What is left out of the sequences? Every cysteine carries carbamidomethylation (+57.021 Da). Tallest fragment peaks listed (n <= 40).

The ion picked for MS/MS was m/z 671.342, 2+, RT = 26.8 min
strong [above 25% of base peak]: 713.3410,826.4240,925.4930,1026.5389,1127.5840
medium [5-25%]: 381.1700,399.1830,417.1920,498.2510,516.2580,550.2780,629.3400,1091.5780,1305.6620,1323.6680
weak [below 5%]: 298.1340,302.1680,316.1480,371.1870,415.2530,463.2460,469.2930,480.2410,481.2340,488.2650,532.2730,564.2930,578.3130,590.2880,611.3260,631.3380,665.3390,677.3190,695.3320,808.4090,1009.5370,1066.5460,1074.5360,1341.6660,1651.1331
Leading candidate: DVTTVIYSTTNK
Chance of being right: 99%
Share of listed intensity explained: 81%; Backbone bonds with an ion: 7 of 11; Protein match: AMP-dependent synthetase/ligase domain-containing protein (PDIGIT_LOCUS10253, A0A9W4XQP1); Position in protein: 209-220; Taxon: Periconia digitata; Measured neutral mass: 1340.669 Da
Assigned peaks:
463.2460 → y4
550.2780 → y5 +S
713.3410 → y6 +Y
826.4240 → y7 +I
925.4930 → y8 +V
1026.5389 → y9 +T
1127.5840 → y10 +T
564.2930 → y10++
316.1480 → b3 +DVT
417.1920 → b4 +T
516.2580 → b5 +V
629.3400 → b6 +I
532.2730 → y5-H2O
695.3320 → y6-H2O
808.4090 → y7-H2O
298.1340 → b3-H2O
399.1830 → b4-H2O
498.2510 → b5-H2O
488.2650 → a5
302.1680 → internal VTT
415.2530 → internal TTVI

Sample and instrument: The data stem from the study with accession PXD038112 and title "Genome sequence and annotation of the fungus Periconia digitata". The analysed material came from Periconia digitata. Sample details: strain: Y3 (CNCM I-4278); material: mycelium. Cleaved with trypsin. Recorded on timsTOF Pro.